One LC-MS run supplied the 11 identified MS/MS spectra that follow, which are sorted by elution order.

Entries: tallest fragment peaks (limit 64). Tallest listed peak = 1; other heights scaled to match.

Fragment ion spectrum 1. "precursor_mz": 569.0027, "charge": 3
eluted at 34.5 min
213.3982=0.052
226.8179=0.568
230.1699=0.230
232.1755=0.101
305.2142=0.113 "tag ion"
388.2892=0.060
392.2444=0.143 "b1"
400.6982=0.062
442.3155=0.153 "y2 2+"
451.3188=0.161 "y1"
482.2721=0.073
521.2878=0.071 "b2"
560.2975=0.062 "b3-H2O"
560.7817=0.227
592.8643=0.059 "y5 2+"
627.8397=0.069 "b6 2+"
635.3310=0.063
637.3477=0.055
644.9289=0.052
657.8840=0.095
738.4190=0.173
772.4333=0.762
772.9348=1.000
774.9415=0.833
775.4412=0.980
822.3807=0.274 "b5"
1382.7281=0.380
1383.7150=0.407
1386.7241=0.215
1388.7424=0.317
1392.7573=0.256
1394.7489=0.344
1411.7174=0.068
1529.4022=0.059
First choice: (tmtpro)-SEGEDK(tmtpro)K(tmtpro)
Confidence: 90%
Elemental formula: C55[13C]21H128N12[15N]6O24
Monoisotopic mass: 1703.9876 Da
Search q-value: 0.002

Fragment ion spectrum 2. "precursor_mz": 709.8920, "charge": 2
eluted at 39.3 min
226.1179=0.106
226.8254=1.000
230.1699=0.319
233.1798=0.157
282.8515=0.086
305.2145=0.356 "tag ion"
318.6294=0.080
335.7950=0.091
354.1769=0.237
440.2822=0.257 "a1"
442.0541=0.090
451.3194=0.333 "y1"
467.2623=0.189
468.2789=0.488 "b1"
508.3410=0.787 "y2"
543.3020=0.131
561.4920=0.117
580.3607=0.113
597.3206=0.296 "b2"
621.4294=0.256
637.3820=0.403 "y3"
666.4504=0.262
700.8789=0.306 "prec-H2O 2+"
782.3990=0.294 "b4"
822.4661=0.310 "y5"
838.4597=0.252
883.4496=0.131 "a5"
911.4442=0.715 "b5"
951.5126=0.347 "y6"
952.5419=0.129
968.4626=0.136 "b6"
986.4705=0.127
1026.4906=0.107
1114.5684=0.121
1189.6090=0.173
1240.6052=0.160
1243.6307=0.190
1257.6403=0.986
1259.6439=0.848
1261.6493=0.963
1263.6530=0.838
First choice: (tmtpro)-YENAEGK(tmtpro)
Confidence: 98%
Elemental formula: C50[13C]14H101N11[15N]4O20
Monoisotopic mass: 1417.7698 Da
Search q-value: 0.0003

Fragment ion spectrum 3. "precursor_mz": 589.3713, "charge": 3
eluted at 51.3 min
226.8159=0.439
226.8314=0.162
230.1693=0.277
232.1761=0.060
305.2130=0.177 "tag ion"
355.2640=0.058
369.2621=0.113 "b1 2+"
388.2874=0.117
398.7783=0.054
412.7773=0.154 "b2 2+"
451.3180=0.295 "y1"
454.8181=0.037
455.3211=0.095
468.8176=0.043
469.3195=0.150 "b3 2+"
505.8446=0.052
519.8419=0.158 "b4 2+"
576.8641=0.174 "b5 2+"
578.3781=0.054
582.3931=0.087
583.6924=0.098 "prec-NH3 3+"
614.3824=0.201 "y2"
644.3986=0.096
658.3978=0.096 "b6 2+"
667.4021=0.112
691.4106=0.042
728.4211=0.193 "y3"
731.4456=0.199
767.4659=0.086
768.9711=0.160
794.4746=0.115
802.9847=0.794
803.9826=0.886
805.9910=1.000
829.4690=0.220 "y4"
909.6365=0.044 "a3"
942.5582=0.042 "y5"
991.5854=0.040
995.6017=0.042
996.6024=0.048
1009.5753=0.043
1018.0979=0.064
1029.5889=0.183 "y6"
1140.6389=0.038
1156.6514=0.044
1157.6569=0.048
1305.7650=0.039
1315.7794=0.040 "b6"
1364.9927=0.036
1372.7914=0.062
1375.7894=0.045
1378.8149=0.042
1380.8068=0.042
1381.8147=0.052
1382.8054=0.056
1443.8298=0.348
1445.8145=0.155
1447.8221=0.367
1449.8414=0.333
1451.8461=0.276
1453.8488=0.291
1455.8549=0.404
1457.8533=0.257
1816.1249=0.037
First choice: (tmtpro)-K(tmtpro)SLTNYK(tmtpro)
Confidence: 99%
Elemental formula: C62[13C]21H139N13[15N]6O21
Monoisotopic mass: 1765.0920 Da
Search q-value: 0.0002

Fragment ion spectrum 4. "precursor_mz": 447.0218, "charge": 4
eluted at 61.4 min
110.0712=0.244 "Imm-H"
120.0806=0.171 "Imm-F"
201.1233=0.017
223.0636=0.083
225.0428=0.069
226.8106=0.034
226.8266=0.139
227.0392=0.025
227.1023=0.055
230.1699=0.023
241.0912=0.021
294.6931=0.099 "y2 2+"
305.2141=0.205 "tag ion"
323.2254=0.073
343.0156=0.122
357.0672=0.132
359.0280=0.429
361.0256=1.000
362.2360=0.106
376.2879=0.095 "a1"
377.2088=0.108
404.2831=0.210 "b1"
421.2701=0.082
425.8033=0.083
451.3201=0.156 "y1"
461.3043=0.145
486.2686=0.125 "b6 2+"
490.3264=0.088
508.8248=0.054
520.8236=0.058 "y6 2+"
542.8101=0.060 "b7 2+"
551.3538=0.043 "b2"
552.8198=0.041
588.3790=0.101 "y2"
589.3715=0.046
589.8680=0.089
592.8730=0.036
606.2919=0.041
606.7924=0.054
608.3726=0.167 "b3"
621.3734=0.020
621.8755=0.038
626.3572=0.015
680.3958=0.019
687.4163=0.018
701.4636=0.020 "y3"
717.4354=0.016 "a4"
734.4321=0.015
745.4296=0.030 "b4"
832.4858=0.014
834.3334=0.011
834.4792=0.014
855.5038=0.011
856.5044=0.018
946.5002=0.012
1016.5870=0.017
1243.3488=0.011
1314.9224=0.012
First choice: (tmtpro)-VFGHPELLHK(tmtpro)
Confidence: 99%
Elemental formula: C72[13C]14H135N17[15N]4O19
Monoisotopic mass: 1784.0594 Da
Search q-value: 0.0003

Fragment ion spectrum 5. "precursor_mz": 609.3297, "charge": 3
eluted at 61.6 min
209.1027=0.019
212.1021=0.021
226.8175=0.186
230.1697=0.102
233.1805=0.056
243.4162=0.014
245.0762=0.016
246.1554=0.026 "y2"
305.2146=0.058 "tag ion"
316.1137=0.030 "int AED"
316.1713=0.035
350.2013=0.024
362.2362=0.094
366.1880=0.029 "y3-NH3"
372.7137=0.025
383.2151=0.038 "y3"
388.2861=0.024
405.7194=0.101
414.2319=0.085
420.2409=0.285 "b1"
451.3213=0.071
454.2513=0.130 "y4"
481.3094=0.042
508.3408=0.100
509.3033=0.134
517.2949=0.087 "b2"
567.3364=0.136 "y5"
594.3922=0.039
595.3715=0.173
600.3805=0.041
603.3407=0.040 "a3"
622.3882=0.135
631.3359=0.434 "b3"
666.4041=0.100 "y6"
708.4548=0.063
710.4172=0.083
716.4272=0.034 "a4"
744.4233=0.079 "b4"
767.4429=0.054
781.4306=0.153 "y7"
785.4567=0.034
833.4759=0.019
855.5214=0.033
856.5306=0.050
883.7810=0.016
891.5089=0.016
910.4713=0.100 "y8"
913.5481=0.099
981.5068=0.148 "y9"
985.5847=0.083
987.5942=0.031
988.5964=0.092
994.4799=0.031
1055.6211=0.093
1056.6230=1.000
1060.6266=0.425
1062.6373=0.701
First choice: (tmtpro)-DPNLTAEDVIAHAR
Confidence: 99%
Elemental formula: C72[13C]7H129N21[15N]2O26
Monoisotopic mass: 1824.9655 Da
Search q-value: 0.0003

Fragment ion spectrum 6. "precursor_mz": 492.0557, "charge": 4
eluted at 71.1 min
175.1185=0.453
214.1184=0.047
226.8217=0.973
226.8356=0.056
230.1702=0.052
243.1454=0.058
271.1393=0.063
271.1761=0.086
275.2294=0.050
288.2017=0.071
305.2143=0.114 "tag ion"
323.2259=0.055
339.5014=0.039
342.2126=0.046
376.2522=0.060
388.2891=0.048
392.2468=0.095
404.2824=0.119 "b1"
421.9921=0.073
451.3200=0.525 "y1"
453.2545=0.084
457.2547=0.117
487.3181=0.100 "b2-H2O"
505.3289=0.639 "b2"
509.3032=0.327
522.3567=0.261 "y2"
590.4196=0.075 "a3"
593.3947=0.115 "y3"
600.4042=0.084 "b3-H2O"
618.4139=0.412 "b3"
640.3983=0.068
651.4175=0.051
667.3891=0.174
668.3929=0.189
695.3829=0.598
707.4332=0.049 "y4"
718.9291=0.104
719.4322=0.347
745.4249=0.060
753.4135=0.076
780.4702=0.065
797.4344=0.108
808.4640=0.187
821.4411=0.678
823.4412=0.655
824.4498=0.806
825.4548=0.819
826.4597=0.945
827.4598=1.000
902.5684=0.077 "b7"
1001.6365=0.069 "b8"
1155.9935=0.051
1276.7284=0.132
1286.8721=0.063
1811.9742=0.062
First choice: (tmtpro)-VTIIGGGVVGTNAAK(tmtpro)
Confidence: 99%
Elemental formula: C75[13C]14H155N19[15N]4O25
Monoisotopic mass: 1964.1916 Da
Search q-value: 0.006

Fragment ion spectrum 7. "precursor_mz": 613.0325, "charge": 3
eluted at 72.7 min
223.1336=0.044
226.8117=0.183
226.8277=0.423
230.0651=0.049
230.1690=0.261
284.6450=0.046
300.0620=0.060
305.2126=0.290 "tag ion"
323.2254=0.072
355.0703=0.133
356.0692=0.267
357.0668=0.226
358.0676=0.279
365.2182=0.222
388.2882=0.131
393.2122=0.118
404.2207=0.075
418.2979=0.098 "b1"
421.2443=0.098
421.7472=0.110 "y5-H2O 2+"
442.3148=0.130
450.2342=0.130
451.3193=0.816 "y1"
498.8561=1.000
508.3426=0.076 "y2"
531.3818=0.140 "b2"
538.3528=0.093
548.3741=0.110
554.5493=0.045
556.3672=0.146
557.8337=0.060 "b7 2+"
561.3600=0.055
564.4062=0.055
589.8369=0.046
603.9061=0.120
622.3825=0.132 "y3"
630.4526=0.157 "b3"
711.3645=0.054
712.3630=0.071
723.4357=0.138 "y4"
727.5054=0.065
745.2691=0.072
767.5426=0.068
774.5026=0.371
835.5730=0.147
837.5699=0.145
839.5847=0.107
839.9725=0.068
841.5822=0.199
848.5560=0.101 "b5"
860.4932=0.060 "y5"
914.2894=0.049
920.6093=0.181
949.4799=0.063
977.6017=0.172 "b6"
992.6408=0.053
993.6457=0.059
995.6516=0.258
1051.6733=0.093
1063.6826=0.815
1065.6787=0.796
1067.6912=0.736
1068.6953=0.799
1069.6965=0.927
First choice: (tmtpro)-ILVFAEHTNGK(tmtpro)
Confidence: 99%
Elemental formula: C72[13C]14H139N17[15N]4O22
Monoisotopic mass: 1836.0755 Da
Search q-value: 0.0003

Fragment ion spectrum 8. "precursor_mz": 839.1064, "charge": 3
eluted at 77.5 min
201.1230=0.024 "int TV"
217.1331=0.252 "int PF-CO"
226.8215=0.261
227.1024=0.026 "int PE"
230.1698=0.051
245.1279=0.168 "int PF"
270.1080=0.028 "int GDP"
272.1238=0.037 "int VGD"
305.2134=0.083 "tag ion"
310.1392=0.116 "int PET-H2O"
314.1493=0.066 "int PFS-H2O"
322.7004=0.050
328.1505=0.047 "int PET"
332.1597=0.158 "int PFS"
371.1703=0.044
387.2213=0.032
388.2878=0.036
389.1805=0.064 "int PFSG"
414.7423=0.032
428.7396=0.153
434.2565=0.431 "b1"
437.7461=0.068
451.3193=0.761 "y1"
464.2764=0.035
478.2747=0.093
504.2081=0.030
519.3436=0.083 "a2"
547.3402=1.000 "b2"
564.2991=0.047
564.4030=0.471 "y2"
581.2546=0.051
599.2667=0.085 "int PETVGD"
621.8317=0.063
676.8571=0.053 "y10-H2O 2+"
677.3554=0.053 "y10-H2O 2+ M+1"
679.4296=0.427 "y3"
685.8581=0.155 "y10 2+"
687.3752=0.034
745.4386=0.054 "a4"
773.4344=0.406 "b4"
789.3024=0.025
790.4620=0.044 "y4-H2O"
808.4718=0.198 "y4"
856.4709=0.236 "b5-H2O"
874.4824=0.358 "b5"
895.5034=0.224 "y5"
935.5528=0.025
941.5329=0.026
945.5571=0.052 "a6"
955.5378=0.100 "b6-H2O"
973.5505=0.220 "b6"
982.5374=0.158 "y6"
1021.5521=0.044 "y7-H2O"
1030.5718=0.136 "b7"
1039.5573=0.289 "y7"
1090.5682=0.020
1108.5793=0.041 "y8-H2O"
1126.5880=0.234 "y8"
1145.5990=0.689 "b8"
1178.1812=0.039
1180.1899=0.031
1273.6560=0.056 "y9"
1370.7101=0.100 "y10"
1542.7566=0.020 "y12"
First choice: (tmtpro)-ELPETVGDPFSGSSEDLK(tmtpro)
Confidence: 99%
Elemental formula: C98[13C]14H177N21[15N]4O39
Monoisotopic mass: 2514.2987 Da
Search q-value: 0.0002

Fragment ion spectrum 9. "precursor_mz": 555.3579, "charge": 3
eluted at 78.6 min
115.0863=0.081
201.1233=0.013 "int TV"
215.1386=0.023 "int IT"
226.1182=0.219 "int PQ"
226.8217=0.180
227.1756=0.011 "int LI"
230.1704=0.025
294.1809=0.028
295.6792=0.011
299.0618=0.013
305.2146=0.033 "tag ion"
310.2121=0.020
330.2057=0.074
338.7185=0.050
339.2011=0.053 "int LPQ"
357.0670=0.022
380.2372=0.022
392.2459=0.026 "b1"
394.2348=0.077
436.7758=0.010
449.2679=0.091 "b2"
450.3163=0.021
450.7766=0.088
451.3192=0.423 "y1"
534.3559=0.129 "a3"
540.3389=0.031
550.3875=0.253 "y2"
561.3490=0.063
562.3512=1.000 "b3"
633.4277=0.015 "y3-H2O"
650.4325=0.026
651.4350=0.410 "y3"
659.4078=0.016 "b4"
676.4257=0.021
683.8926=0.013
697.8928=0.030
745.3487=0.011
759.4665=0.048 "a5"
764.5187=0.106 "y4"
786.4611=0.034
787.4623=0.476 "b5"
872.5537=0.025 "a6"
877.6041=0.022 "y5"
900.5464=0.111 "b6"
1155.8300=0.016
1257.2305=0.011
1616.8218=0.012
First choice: (tmtpro)-SGLPQLITVK(tmtpro)
Confidence: 99%
Elemental formula: C64[13C]14H136N14[15N]4O20
Monoisotopic mass: 1663.0529 Da
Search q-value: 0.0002

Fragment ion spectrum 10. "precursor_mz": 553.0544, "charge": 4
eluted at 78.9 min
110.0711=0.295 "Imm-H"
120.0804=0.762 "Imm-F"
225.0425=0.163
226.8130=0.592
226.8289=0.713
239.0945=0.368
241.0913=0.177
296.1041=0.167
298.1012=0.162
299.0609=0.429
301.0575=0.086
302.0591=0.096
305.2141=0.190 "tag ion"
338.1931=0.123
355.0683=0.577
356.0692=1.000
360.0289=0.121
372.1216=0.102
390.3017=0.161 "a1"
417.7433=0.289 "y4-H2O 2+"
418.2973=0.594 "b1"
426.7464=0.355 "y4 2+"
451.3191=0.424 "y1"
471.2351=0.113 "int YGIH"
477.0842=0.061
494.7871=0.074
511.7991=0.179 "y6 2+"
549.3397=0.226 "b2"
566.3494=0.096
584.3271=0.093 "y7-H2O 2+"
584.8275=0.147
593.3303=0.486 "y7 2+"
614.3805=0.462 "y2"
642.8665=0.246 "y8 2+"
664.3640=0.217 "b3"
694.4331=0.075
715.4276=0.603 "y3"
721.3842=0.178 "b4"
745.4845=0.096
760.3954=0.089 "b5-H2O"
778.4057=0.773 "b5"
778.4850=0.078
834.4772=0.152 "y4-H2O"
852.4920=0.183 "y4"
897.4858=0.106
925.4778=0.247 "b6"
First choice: (tmtpro)-LMDGGFVYGIHTYK(tmtpro)
Confidence: 99%
Elemental formula: C91[13C]14H159N19[15N]4O26S
Monoisotopic mass: 2208.1898 Da
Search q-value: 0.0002

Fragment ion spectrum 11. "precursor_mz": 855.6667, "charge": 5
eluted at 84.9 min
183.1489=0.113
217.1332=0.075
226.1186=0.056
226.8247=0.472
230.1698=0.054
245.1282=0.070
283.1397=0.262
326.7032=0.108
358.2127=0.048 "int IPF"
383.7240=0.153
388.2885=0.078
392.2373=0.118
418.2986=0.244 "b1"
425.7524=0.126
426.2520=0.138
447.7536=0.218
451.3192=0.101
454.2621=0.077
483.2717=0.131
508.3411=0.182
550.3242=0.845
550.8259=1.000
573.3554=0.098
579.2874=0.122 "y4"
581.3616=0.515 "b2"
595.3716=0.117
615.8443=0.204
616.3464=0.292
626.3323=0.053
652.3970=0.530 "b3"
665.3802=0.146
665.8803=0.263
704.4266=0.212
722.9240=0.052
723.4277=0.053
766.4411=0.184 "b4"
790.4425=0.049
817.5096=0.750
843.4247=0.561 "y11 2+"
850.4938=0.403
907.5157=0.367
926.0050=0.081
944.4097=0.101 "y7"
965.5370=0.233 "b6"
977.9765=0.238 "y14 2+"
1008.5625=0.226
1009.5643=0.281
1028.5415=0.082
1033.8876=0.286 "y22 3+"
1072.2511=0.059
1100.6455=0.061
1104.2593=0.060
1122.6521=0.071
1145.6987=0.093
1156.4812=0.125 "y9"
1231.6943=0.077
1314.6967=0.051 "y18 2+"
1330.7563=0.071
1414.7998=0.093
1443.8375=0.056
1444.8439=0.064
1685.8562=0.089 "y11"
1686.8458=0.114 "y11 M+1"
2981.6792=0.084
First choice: (tmtpro)-LYANQAPIPFLNGALK(tmtpro)PGDPK(tmtpro)PDYSDFQER
Confidence: 90%
Elemental formula: C178[13C]21H304N42[15N]6O55
Monoisotopic mass: 4273.2993 Da
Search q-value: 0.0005

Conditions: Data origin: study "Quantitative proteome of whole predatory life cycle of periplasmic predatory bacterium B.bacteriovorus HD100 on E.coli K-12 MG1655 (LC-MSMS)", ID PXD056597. Source species: Bdellovibrio bacteriovorus HD100. enzyme=trypsin. Analysis was carried out on Orbitrap Fusion Lumos.